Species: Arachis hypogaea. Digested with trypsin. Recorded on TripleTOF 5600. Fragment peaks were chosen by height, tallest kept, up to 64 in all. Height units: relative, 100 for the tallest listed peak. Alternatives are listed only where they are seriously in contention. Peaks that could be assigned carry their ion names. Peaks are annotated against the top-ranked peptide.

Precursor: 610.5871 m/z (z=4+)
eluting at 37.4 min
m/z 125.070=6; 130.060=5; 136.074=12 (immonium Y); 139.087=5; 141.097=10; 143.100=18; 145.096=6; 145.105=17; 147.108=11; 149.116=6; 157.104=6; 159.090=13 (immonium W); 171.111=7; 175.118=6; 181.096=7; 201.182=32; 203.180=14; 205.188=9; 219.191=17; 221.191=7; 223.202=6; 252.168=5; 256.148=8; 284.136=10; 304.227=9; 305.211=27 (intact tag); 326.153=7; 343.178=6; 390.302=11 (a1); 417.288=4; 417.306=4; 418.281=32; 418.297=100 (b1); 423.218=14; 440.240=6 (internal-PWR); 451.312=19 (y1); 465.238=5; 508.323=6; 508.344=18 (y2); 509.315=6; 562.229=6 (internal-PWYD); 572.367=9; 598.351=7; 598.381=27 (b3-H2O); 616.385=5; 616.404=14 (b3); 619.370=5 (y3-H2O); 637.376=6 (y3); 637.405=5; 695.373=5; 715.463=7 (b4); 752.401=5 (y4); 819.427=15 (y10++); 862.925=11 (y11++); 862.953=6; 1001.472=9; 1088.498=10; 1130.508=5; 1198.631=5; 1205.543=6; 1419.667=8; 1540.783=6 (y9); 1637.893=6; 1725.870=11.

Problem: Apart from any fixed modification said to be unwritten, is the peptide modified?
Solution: The answer is yes: an iTRAQ 8-plex tag on the N-terminus and an iTRAQ 8-plex tag on K15.

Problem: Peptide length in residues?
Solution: The peptide is 15 residues long.

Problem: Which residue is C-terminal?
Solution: That is lysine (K).

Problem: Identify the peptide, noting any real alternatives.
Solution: (+304.21)-LPTVSPWRPWYDEGK(+304.21)
Assignment confidence: confident, 99%
Next best: none found

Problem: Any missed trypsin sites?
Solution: No site was missed.

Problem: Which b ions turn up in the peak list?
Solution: b1, b3 and b4.

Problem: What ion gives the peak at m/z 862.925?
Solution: The m/z 862.925 peak is y11++, meaning the last 11 residues (SPWRPWYDEGK), charge 2+.

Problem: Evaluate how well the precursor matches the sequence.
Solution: The theoretical m/z is 610.5875, which gives an error of -0.6 ppm.